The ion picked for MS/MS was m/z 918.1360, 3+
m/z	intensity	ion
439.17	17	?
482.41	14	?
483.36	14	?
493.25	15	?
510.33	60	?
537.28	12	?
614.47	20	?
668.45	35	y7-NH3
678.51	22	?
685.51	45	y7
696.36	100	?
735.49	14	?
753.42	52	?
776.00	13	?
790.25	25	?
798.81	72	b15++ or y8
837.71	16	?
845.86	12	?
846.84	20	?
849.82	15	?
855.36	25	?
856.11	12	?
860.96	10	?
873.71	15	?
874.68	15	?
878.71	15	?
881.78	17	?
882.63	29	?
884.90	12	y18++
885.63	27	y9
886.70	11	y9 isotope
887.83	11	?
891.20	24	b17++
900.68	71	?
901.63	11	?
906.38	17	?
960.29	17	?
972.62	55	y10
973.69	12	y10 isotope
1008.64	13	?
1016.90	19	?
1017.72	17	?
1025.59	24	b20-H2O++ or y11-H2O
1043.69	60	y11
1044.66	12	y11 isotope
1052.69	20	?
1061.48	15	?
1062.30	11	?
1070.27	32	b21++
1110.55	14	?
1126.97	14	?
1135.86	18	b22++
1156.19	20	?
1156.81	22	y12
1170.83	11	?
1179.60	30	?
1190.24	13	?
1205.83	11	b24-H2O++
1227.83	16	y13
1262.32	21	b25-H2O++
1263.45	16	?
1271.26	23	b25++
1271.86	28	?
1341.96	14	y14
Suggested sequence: DK[Label:13C(6)15N(2)]ATSNIC[Carbamidomethyl]SNQALNALASSIAMSALGK[Label:13C(6)15N(2)] (90%)
Elemental formula: C100[13C]12H194N30[15N]4O41S2; Calculated mass: 2751.3866 Da; Bonds covered: 11 of 26; Source protein: Probable glycine dehydrogenase (decarboxylating) subunit 1 (gcvPA, P64217); Protein positions: 323-349; Taxon: Staphylococcus aureus; Precursor neutral mass: 2751.386 Da

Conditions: Organism(s): Staphylococcus aureus subsp. aureus str. Newman. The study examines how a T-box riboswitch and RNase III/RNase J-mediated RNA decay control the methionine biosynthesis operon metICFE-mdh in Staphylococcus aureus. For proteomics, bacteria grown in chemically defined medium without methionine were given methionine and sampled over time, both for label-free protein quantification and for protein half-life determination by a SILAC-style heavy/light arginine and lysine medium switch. Digested with trypsin. Frag. method: CID. Fragment m/z values are accurate only to about 0.5.